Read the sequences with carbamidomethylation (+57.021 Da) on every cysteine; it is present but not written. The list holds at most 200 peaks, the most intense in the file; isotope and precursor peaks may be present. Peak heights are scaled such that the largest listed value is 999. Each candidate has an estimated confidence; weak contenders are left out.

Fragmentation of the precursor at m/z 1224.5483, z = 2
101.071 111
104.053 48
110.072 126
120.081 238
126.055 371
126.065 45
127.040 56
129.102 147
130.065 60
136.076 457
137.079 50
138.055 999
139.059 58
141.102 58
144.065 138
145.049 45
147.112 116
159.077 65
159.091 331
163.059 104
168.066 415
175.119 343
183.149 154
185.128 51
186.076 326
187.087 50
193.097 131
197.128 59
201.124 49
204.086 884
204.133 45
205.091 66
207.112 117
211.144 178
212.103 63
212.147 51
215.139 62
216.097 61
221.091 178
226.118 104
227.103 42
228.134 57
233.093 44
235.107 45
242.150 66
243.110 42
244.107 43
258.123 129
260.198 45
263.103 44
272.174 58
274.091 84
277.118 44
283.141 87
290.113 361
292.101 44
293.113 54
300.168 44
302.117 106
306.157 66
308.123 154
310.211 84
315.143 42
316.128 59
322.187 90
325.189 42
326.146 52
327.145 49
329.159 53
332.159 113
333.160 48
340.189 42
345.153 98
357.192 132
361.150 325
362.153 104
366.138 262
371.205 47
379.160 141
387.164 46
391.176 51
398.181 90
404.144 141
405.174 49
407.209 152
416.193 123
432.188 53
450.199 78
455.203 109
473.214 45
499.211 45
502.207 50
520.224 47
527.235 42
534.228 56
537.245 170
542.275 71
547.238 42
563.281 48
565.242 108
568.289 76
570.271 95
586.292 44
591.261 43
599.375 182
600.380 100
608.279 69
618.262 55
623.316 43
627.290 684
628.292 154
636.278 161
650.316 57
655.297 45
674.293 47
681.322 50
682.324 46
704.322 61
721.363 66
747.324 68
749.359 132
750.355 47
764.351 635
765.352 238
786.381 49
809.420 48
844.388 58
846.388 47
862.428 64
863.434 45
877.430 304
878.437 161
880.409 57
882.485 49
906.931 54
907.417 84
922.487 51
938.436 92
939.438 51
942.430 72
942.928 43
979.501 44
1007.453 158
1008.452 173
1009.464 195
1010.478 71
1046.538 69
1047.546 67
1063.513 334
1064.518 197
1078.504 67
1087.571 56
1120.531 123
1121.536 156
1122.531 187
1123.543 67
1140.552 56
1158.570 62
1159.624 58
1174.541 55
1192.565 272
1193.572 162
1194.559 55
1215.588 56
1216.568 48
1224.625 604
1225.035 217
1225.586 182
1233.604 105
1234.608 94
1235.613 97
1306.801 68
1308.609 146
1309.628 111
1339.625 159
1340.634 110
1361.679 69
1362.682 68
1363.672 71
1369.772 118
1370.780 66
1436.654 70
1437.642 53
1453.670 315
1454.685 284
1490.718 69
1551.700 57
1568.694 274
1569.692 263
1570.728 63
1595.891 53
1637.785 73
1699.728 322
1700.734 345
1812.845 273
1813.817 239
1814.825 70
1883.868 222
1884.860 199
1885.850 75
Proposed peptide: GYSAWALMDNFEWLHGYTMR (prob. 0.99)
Modified residues: none | Calculated mass: 2447.0827 Da | Protein: Lactase/phlorizin hydrolase (Lct, F8VPT3) | Location: 1316-1335 | Precursor neutral mass: 2447.082 Da
Peaks accounted for: 104.053 [Imm-M], 110.072 [Imm-H], 120.081 [Imm-F], 136.076 [Imm-Y], 137.079 [Imm-Y iso1], 159.077 [int SA], 159.091 [Imm-W], 175.119 [y1], 185.128 [int AL], 193.097 [a2], 221.091 [b2], 233.093 [int TM], 258.123 [int AW], 272.174 [int WL-CO], 277.118 [int FE], 290.113 [b3-H2O], 300.168 [int WL], 306.157 [y2], 308.123 [b3], 316.128 [int EW], 327.145 [int SAW-H2O], 329.159 [int AWA], 345.153 [int SAW], 361.150 [b4-H2O], 362.153 [b4-H2O iso1], 371.205 [int WAL], 379.160 [b4], 407.209 [y3], 416.193 [int SAWA], 537.245 [a5], 547.238 [b5-H2O], 565.242 [b5], 570.271 [y4], 608.279 [a6], 618.262 [b6-H2O], 627.290 [y5], 628.292 [y5 iso1], 636.278 [b6], 721.363 [a7], 747.324 [y6-NH3], 749.359 [b7], 764.351 [y6], 765.352 [y6 iso1], 877.430 [y7], 878.437 [y7 iso1], 880.409 [b8], 906.931 [y14^2], 942.430 [y15^2], 942.928 [y15^2 iso1], 1063.513 [y8], 1064.518 [y8 iso1], 1174.541 [y9-H2O], 1192.565 [y9], 1193.572 [y9 iso1], 1339.625 [y10], 1340.634 [y10 iso1], 1436.654 [y11-NH3], 1453.670 [y11], 1454.685 [y11 iso1], 1568.694 [y12], 1569.692 [y12 iso1], 1699.728 [y13], 1700.734 [y13 iso1], 1812.845 [y14], 1883.868 [y15], 1884.860 [y15 iso1], 1885.850 [y15 iso2]

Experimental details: Sample source (organism): Mus musculus. Enzyme used for proteolysis: trypsin.